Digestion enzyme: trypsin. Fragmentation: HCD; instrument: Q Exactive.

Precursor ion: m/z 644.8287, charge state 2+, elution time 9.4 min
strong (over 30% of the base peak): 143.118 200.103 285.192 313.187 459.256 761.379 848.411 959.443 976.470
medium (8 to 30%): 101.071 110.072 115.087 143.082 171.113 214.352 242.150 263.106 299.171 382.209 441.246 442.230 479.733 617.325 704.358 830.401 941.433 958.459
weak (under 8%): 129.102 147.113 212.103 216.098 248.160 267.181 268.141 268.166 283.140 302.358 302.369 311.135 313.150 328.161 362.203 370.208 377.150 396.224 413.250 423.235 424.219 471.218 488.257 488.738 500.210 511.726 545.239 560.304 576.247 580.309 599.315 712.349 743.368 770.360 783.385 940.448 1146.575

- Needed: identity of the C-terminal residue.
  Lysine, K.

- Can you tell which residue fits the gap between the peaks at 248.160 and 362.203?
  Gap: 114.043 | Match: asparagine (N) | Residue mass: 114.043

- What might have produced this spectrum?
  * AAGIQSGSGTPNTK	99%

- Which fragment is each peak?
  immonium Q at 101.07, a2 at 115.09, y1-H2O at 129.10, b2 at 143.08, internal GI-CO at 143.12, y1 at 147.11, internal GI at 171.11, b3 at 200.10, internal PN at 212.10, internal QS at 216.10, internal IQ at 242.15, y2 at 248.16, a4 at 285.19, internal GIQ at 299.17, internal TPN at 313.15, b4 at 313.19, y3 at 362.20, internal AGIQ at 370.21, a5 at 413.25, b5-H2O at 423.24, b5-NH3 at 424.22, b5 at 441.25, y4-NH3 at 442.23, y4 at 459.26, y10-H2O++ at 479.73, y10++ at 488.74, y5 at 560.30, y6-H2O at 599.32, y6 at 617.33, y7 at 704.36, y8-H2O at 743.37, y8 at 761.38, b10 at 830.40, y9 at 848.41, y10-H2O at 958.46, y10-NH3 at 959.44, y10 at 976.47, y12 at 1146.58

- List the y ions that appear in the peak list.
  y1, y2, y3, y4, y5, y6, y7, y8, y9, y10 and y12.